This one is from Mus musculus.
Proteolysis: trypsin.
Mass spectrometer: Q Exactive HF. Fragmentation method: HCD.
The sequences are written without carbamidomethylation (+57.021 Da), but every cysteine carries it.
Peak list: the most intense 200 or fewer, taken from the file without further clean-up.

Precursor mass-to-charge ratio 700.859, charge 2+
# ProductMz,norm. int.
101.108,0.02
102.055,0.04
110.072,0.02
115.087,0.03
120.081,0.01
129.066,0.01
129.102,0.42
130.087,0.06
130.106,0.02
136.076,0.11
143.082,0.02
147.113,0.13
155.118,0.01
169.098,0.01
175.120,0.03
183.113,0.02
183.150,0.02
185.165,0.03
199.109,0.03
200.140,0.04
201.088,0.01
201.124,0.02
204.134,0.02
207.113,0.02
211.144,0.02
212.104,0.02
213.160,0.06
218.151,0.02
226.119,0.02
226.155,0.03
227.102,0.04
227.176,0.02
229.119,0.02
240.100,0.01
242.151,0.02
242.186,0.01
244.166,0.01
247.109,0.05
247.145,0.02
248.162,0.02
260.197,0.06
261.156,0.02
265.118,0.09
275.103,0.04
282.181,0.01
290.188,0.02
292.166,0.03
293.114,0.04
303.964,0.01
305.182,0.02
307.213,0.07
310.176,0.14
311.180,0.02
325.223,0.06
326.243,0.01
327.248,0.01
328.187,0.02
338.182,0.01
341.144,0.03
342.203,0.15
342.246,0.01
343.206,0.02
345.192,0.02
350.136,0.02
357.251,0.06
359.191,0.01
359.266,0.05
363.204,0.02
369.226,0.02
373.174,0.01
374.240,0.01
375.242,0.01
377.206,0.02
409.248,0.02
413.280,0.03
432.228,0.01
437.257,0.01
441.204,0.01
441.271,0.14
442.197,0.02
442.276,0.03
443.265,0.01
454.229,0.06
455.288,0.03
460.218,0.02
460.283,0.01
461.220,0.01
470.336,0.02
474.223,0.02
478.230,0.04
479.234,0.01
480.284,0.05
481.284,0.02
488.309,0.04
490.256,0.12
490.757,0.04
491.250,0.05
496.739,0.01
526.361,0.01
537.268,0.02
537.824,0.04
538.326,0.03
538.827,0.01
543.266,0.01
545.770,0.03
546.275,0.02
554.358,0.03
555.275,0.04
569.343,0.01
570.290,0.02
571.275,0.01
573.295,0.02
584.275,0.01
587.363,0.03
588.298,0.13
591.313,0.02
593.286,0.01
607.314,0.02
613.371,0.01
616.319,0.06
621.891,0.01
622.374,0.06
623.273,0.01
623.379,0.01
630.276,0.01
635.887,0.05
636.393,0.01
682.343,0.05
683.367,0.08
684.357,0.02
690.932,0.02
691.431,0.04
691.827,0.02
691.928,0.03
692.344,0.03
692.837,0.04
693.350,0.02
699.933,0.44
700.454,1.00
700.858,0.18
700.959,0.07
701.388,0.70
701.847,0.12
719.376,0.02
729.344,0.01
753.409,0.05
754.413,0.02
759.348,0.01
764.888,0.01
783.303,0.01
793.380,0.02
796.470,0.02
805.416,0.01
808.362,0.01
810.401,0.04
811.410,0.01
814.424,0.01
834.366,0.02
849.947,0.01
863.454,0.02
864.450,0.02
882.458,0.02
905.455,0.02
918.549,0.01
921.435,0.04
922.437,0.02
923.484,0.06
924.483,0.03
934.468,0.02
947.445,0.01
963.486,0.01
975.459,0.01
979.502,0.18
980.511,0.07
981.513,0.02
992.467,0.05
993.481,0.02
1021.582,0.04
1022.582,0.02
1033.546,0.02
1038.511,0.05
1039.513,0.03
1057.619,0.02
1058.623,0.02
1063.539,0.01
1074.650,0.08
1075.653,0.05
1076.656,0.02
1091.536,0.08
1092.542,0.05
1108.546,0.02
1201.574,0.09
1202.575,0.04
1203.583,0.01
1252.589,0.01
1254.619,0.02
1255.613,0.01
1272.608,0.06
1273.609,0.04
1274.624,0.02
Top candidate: KAYDLQSDAVYK
Est. probability: 99%
Mods: none; Elemental formula: C63H97N15O21; Monoisotopic mass: 1399.6983 Da; Matched intensity: 26%; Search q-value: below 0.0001; Source protein: Nebulin (Neb, A0A571BF58); Position in protein: 3855-3866; Organism: Mus musculus
Ions assigned: {"147.113": "y1", "310.176": "y2", "409.248": "y3", "480.284": "y4", "682.343": "y6", "810.401": "y7", "923.484": "y8", "1038.511": "y9", "1201.574": "y10", "1272.608": "y11", "200.140": "b2", "363.204": "b3", "478.230": "b4", "591.313": "b5", "719.376": "b6", "921.435": "b8", "992.467": "b9", "496.739": "b9++", "1091.536": "b10", "129.102": "y1-H2O", "130.087": "y1-NH3", "292.166": "y2-H2O", "793.380": "y7-NH3", "183.113": "b2-NH3", "345.192": "b3-H2O", "460.218": "b4-H2O", "537.268": "b10-H2O++", "101.108": "a1", "1063.539": "a10", "692.344": "parent-NH3++", "700.858": "parent++", "350.136": "internal-AYD", "373.174": "internal-SDAV", "136.076": "Y immonium", "130.106": "y1-H2O 13C", "311.180": "y2 13C", "461.220": "b4-H2O 13C", "479.234": "b4 13C", "481.284": "y4 13C", "811.410": "y7 13C", "922.437": "b8 13C", "924.483": "y8 13C", "1039.513": "y9 13C", "1092.542": "b10 13C", "1202.575": "y10 13C", "1203.583": "y10 13C2", "1273.609": "y11 13C"}